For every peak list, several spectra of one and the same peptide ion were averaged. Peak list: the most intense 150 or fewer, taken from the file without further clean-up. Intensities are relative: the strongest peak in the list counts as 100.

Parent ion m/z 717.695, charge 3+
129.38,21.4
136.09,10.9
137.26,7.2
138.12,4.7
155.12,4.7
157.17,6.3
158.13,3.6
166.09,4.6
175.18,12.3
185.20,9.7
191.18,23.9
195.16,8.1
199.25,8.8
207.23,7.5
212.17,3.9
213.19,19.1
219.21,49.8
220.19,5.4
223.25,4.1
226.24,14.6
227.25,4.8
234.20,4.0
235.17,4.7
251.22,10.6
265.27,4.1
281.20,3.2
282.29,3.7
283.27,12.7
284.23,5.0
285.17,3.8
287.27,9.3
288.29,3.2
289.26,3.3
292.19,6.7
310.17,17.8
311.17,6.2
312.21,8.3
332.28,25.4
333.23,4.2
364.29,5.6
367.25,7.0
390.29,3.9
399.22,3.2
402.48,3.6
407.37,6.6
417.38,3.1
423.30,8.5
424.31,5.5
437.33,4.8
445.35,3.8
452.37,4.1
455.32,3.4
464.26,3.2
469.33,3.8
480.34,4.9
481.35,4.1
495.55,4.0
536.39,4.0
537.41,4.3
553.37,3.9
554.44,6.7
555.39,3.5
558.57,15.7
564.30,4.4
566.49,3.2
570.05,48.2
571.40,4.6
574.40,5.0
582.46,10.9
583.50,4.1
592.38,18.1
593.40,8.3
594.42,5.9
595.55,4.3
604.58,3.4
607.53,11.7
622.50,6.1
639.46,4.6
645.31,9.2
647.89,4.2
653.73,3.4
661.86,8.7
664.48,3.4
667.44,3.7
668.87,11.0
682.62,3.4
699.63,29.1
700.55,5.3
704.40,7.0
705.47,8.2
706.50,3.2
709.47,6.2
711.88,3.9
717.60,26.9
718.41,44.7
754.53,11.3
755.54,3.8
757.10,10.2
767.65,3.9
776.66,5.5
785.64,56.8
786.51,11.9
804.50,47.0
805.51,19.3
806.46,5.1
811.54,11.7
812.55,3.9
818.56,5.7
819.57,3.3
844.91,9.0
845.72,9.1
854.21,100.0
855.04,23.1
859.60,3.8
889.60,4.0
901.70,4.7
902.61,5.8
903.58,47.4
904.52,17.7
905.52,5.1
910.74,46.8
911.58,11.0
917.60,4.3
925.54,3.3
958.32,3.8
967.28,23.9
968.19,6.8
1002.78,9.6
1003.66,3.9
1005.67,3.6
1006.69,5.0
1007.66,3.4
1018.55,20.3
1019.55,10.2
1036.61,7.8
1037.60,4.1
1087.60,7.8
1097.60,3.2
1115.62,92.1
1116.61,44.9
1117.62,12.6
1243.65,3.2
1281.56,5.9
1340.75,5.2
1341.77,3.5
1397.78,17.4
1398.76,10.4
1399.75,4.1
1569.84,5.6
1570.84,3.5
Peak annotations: {"175.18": "y1", "407.37": "y3", "804.50": "y6", "903.58": "y7", "1018.55": "y8", "1115.62": "y9", "1243.65": "y10", "1340.75": "y11", "1397.78": "y12", "699.63": "y12++", "757.10": "y13++", "1569.84": "y14", "785.64": "y14++", "854.21": "y15++", "570.05": "y15+++", "910.74": "y16++", "607.53": "y16+++", "967.28": "y17++", "645.31": "y17+++", "1002.78": "y18++", "668.87": "y18+++", "219.21": "b2", "332.28": "b3", "445.35": "b4", "582.46": "b5", "639.46": "b6", "754.53": "b7", "811.54": "b8", "1036.61": "b10", "157.17": "y1-H2O", "289.26": "y2-NH3", "390.29": "y3-NH3", "553.37": "y4-NH3", "191.18": "a2", "558.57": "y9++ or b11-H2O++", "136.09": "imm(Y)", "583.50": "b5 isotope", "755.54": "b7 isotope", "805.51": "y6 isotope", "812.55": "b8 isotope", "904.52": "y7 isotope", "1019.55": "y8 isotope", "1037.60": "b10 isotope", "1116.61": "y9 isotope", "1341.77": "y11 isotope", "1398.76": "y12 isotope", "1570.84": "y14 isotope"}
Interpretation: FAIIHGDGPKPDVSFYTMR (99%)
Chemical formula: C99H147N25O27S
Monoisotopic mass: 2150.0619 Da
Share of listed intensity explained: 57%
Order taken from the database: S14-Y16, T17-M18

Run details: Sample: Zea mays. Fragmentation used: HCD. MS2 resolution: low (0.5 m/z tolerance).